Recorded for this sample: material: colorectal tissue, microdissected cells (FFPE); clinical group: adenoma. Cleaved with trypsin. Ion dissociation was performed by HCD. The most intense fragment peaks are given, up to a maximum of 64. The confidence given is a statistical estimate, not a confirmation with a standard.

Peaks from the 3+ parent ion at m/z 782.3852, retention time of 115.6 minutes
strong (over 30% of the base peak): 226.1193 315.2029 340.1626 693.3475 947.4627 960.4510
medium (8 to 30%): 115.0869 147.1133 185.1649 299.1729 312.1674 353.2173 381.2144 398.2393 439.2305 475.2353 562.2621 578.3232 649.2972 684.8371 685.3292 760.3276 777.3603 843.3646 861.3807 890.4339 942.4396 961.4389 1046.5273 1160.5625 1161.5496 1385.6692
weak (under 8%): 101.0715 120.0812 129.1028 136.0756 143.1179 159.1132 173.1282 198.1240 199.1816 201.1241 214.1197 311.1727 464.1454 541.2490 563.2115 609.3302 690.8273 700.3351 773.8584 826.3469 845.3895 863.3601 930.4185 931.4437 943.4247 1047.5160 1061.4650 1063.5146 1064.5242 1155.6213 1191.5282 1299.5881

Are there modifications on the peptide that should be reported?
Yes, modified as follows: carbamidomethylation on C5 and carbamidomethylation on C19.

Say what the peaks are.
{"147.1133": "y1 +K", "315.2029": "y3 +PA", "475.2353": "y4 +C(cam)", "562.2621": "y5 +S", "649.2972": "y6 +S", "777.3603": "y7 +Q", "890.4339": "y8 +L", "947.4627": "y9 +G", "1046.5273": "y10 +V", "1160.5625": "y11 +N", "1385.6692": "y13 +PQ", "693.3475": "y13^2", "299.1729": "b3 +QGL", "398.2393": "b4 +V", "861.3807": "b8", "960.4510": "b9 +V", "1299.5881": "b12 +PQN", "129.1028": "y1-H2O", "201.1241": "y2-NH3", "760.3276": "y7-NH3", "930.4185": "y9-NH3", "684.8371": "y13-NH3^2", "381.2144": "b4-NH3", "541.2490": "b5-NH3", "843.3646": "b8-H2O", "942.4396": "b9-H2O", "943.4247": "b9-NH3", "101.0715": "a1", "198.1240": "internal PQ-CO", "214.1197": "internal NV", "226.1193": "internal PQ", "340.1626": "internal PQN", "439.2305": "internal VPQN", "464.1454": "internal C(cam)SSE"}

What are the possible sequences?
QGLVC(cam)SSEVPQNVGLQSSC(cam)PAK, confident, 99%

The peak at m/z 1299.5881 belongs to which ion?
Identity of m/z 1299.5881: b12 - the first 12 residues (QGLVCSSEVPQN), charge 1+.

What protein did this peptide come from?
Ectopic P granules protein 5 homolog (EPG5, Q9HCE0), residues 183 to 204.